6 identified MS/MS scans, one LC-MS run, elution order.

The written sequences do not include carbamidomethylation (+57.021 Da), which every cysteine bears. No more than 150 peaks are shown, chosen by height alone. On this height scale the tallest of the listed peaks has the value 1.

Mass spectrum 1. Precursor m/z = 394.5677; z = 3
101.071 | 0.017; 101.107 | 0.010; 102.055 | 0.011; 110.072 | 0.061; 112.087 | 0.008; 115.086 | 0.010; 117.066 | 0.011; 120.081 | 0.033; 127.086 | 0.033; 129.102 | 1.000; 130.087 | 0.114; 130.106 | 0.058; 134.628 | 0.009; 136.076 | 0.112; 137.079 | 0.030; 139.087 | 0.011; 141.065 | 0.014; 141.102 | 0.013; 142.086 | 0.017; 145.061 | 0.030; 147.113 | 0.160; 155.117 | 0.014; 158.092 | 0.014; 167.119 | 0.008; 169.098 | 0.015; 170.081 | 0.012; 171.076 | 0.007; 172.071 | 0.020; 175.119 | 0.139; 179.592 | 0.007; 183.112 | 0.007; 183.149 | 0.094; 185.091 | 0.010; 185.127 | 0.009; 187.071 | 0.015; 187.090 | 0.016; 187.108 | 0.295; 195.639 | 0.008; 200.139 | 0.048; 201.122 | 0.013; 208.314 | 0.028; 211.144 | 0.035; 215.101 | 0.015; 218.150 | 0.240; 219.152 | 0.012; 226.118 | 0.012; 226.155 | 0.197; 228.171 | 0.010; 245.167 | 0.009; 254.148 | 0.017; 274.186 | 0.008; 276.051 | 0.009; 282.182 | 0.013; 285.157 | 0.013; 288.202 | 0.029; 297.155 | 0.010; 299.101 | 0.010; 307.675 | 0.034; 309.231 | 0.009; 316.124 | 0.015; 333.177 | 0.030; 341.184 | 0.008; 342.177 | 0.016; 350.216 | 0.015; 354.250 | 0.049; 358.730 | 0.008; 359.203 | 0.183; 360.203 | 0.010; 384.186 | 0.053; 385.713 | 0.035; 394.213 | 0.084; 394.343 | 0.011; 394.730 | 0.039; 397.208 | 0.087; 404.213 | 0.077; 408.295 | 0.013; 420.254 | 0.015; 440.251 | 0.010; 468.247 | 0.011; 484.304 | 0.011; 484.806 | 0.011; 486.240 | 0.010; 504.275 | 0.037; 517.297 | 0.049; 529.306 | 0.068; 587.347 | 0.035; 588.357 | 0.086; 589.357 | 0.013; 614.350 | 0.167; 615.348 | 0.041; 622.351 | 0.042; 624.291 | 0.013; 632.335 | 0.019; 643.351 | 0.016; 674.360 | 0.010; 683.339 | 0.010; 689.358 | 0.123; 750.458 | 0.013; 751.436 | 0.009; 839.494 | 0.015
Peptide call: DVKPKPIADAK
Estimated probability: 99%
PTMs: none; Elemental formula: C53H92N14O16; Share of listed intensity explained: 55%; Protein: Microtubule-associated protein 4 (MAP4, P27816)
Peaks accounted for: 147.113 y1; 218.150 y2; 333.177 y3; 404.213 y4; 517.297 y5; 614.350 y6; 307.675 y6^2; 839.494 y8; 420.254 y8^2; 484.304 y9^2; 215.101 b2; 440.251 b4; 129.102 y1-H2O; 130.087 y1-NH3; 200.139 y2-H2O; 201.122 y2-NH3; 187.108 a2; 282.182 internal-PIA; 354.250 internal-KPK; 397.208 internal-PIAD; 468.247 internal-PIADA; 622.351 internal-PKPIAD; 101.107 imm. K; 130.106 y1-H2O 13C; 219.152 y2 13C; 484.806 y9^2 13C; 615.348 y6 13C

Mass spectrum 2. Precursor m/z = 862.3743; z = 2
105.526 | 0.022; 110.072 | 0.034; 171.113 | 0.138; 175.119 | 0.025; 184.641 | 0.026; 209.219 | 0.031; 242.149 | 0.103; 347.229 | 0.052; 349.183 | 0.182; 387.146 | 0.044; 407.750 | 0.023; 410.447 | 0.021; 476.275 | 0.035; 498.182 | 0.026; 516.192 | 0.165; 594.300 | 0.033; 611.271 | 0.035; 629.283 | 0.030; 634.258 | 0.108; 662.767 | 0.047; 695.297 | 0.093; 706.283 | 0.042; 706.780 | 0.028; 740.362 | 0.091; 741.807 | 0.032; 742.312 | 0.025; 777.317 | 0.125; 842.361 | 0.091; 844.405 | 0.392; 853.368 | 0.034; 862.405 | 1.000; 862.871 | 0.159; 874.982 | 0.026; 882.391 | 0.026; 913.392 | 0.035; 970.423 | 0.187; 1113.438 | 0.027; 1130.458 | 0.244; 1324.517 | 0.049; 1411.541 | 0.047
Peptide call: VAAASGHCGAFSGSDSSR
Estimated probability: 99%
PTMs: only the fixed ones; Elemental formula: C68H106N24O27S; Share of listed intensity explained: 45%; Protein: Constitutive coactivator of PPAR-gamma-like protein 1 (FAM120A, Q9NZB2)
Peaks accounted for: 175.119 y1; 349.183 y3; 695.297 y7; 842.361 y8; 913.392 y9; 970.423 y10; 1130.458 y11; 634.258 y12^2; 1324.517 y13; 662.767 y13^2; 1411.541 y14; 706.283 y14^2; 741.807 y15^2; 777.317 y16^2; 171.113 b2; 242.149 b3; 594.300 b7; 882.391 b10; 1113.438 y11-NH3; 853.368 precursor-H2O^2; 110.072 imm. H; 706.780 y14^2 13C; 742.312 y15^2 13C

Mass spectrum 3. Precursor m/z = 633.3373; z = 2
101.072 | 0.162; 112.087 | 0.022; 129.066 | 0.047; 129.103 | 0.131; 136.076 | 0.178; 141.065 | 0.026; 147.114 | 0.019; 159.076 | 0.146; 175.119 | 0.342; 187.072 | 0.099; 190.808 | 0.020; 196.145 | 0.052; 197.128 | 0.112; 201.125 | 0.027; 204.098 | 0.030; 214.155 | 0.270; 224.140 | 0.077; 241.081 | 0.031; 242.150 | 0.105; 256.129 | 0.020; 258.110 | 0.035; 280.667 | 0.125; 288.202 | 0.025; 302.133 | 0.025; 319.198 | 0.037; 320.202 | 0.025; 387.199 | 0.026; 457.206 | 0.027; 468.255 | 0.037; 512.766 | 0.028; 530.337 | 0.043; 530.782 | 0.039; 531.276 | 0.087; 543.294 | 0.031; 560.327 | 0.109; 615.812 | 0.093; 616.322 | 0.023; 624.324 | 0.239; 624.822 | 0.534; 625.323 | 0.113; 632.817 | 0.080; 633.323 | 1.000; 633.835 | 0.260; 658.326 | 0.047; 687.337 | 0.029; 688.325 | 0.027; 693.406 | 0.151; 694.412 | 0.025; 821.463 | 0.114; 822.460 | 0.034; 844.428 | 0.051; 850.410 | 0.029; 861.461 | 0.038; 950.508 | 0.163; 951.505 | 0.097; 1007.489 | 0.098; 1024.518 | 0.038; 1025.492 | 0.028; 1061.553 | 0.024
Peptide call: QIYSVDQTRR
Estimated probability: 90%
PTMs: none; Elemental formula: C53H88N18O18; Share of listed intensity explained: 43%; Protein: 1-phosphatidylinositol 4,5-bisphosphate phosphodiesterase gamma-2 (PLCG2, P16885)
Peaks accounted for: 175.119 y1; 560.327 y4; 861.461 y7; 1024.518 y8; 512.766 y8^2; 242.150 b2; 543.294 y4-NH3; 658.326 y5-NH3; 844.428 y7-NH3; 1007.489 y8-NH3; 224.140 b2-H2O; 387.199 b3-H2O; 688.325 b6-H2O; 101.072 a1; 214.155 a2; 624.324 precursor-H2O^2; 624.822 precursor-NH3^2; 302.133 internal-SVD; 112.087 imm. R-NH3; 136.076 imm. Y; 625.323 precursor-NH3^2 13C

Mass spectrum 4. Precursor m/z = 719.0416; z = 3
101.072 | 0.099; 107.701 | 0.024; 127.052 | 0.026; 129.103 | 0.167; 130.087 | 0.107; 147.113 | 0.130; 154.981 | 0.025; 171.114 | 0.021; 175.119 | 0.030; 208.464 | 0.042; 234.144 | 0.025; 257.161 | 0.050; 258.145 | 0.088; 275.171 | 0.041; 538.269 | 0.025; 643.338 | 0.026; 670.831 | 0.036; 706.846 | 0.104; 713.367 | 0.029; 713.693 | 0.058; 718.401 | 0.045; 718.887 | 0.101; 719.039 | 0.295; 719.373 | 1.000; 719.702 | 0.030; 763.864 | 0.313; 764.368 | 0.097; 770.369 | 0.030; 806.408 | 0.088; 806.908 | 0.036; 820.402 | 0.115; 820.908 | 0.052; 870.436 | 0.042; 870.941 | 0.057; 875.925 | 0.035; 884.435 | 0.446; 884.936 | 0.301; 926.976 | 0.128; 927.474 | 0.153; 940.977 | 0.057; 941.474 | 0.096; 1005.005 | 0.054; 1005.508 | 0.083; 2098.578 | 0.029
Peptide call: VEADRGRELEEQNLQLQK
Estimated probability: 90%
PTMs: none; Elemental formula: C89H151N29O33; Share of listed intensity explained: 57%; Protein: Cingulin (CGN, Q9P2M7)
Peaks accounted for: 147.113 y1; 275.171 y2; 706.846 b12^2; 763.864 b13^2; 820.402 b14^2; 884.435 b15^2; 940.977 b16^2; 1005.005 b17^2; 129.103 y1-H2O; 130.087 y1-NH3; 257.161 y2-H2O; 258.145 y2-NH3; 875.925 b15-NH3^2; 713.367 precursor-NH3^3; 719.039 precursor^3; 101.072 imm. Q; 764.368 b13^2 13C; 820.908 b14^2 13C; 884.936 b15^2 13C; 941.474 b16^2 13C; 1005.508 b17^2 13C

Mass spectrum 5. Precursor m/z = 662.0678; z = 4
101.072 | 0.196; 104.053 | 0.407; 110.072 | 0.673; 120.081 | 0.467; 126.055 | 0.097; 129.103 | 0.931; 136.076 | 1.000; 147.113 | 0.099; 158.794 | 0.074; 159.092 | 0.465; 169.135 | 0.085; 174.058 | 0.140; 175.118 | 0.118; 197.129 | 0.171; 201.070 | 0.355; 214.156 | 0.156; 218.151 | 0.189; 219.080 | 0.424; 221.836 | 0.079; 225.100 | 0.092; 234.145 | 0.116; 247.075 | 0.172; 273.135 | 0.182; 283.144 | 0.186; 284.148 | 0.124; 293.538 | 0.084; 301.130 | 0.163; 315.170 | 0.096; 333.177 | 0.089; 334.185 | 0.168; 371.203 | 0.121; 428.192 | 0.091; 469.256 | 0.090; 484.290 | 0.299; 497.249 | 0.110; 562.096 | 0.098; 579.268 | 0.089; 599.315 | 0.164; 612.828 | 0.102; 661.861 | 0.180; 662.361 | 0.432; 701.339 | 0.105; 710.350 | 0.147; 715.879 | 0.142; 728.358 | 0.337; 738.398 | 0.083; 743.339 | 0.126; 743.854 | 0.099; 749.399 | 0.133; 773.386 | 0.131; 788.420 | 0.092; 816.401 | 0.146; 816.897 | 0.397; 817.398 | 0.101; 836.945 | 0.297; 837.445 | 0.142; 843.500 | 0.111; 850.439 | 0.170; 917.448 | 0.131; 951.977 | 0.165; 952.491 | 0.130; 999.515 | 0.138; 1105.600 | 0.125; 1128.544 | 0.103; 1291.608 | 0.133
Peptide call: MDPVHYPSLADKYESALEDLHSK
Estimated probability: 99%
PTMs: none; Elemental formula: C117H177N29O39S; Share of listed intensity explained: 43%; Protein: Aldehyde oxidase (AOX1, Q06278)
Peaks accounted for: 147.113 y1; 234.145 y2; 371.203 y3; 484.290 y4; 599.315 y5; 728.358 y6; 999.515 y9; 1128.544 y10; 1291.608 y11; 951.977 y17^2; 247.075 b2; 129.103 y1-H2O; 219.080 a2; 334.185 internal-PVH; 497.249 internal-PVHY; 104.053 imm. M; 110.072 imm. H; 136.076 imm. Y

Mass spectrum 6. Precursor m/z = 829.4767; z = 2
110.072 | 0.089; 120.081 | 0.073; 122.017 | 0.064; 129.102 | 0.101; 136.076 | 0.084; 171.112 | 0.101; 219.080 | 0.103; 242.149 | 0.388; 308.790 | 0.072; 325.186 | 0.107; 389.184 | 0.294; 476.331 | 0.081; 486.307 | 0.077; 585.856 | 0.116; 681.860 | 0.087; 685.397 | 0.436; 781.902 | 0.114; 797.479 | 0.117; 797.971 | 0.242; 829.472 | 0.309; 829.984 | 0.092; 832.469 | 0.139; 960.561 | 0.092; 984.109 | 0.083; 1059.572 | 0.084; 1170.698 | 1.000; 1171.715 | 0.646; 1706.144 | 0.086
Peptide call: GLAM[Oxidation]VPLKFPVGLGSR
Estimated probability: 90%
PTMs: oxidation on M4; Elemental formula: C76H128N20O19S; Share of listed intensity explained: 64%; Protein: Aldehyde oxidase (AOX1, Q06278)
Peaks accounted for: 685.397 y7; 832.469 y8; 960.561 y9; 1170.698 y11; 585.856 y11^2; 171.112 b2; 242.149 b3; 389.184 b4; 325.186 b4-CH4SO; 797.479 precursor-CH4SO^2; 829.472 precursor^2; 219.080 internal-AM[Oxidation]; 486.307 internal-PLKF; 120.081 imm. F

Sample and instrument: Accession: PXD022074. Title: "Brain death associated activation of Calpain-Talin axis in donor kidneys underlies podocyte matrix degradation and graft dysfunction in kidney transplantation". Biological source: Homo sapiens. Sample details: run type: fraction series; material: kidney cortex biopsy, pooled; fraction: gel slice 06. Protease used: trypsin. Acquisition was done on Q Exactive HF.